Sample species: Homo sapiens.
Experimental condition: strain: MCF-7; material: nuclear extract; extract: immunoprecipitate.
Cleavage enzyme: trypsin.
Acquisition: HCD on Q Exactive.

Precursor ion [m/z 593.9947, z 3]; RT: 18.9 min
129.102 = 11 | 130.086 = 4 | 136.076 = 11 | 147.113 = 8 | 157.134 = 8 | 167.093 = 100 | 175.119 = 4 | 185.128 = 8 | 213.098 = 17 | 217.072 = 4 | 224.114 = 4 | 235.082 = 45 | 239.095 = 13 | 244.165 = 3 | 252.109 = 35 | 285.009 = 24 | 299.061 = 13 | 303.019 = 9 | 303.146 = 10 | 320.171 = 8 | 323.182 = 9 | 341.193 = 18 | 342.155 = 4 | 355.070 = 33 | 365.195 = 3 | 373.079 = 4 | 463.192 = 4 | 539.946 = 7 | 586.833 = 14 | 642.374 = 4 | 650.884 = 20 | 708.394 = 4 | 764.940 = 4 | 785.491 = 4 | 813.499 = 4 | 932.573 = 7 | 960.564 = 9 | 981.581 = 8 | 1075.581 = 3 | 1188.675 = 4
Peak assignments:
| m/z | ion |
|---|---|
| 147.113 | y1 |
| 341.193 | y2 |
| 981.581 | y8 |
| 650.884 | y10 2+ |
| 708.394 | y11 2+ |
| 764.940 | y12 2+ |
| 252.109 | b2 |
| 365.195 | b3 |
| 129.102 | y1-H2O |
| 130.086 | y1-NH3 |
| 323.182 | y2-H2O |
| 642.374 | y10-NH3 2+ |
| 235.082 | b2-NH3 |
| 463.192 | b4-NH3 |
| 224.114 | a2 |
| 136.076 | imm Y |
Leading candidate: NHLDYRPVALLFH[+57.0215]K
Match confidence: tentative
Precursor neutral mass: 1778.962 Da